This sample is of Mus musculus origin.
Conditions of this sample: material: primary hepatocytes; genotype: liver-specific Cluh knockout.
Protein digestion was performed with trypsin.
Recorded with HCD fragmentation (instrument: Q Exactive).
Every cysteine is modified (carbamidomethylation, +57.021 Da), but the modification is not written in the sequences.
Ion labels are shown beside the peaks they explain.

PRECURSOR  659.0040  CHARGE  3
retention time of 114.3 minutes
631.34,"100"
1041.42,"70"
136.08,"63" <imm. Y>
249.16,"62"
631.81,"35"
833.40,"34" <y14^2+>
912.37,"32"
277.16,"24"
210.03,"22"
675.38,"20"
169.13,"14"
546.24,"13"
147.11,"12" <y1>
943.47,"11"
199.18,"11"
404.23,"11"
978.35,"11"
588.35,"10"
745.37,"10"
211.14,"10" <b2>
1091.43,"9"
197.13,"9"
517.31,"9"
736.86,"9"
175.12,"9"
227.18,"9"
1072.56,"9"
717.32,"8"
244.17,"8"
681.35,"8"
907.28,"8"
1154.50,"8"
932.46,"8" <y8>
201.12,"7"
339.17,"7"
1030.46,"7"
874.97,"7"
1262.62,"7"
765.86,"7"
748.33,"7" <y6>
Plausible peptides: {"IPVPEDKYTALVDQ(deam)EEK": 0.50}